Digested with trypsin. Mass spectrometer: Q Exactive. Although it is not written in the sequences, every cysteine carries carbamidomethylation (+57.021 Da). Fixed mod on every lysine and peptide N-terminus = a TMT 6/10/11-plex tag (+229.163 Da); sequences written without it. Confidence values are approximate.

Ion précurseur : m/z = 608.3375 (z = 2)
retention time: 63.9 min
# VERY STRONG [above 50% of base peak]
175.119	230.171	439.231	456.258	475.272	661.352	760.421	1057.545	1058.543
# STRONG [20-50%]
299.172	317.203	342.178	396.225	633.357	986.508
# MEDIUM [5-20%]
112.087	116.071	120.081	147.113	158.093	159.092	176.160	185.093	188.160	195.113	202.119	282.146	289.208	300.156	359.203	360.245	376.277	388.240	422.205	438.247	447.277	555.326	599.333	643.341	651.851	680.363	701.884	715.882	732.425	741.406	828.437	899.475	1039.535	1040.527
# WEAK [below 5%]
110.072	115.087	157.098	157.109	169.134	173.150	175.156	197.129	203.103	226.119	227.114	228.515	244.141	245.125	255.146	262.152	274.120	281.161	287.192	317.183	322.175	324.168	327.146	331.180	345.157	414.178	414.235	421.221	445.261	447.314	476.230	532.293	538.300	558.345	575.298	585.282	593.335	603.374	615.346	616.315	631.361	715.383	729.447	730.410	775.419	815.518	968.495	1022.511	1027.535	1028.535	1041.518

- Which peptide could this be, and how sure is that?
  SASWVPPSR
Confidence: high, 99%

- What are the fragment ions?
  y1 = 175.119 | y2 = 262.152 | y3 = 359.203 | y4 = 456.258 | y5 = 555.326 | y6 = 741.406 | y7 = 828.437 | y8 = 899.475 | b1 = 317.203 | b2 = 388.240 | b3 = 475.272 | b4 = 661.352 | b5 = 760.421 | y1-18 = 157.109 | y1-17 = 158.093 | y2-18 = 244.141 | y2-17 = 245.125 | y3-17 = 342.178 | y4-18 = 438.247 | y4-17 = 439.231 | y5-17 = 538.300 | b4-18 = 643.341 | a1 = 289.208 | a2 = 360.245 | a3 = 447.277 | a4 = 633.357 | a5 = 732.425 | precursor-18(2+) = 599.333 | internal PS-28 = 157.098 | internal VP-28 = 169.134 | internal PS = 185.093 | internal PP = 195.113 | internal VP = 197.129 | internal SW = 274.120 | internal PPS = 282.146 | internal ASW-18 = 327.146 | internal ASW = 345.157 | R-17 immonium = 112.087 | W immonium = 159.092 | whole tag = 230.171

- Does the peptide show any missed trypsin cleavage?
  There are none.

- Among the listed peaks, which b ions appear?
  b1, b2, b3, b4 and b5.

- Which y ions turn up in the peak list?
  y1, y2, y3, y4, y5, y6, y7 and y8.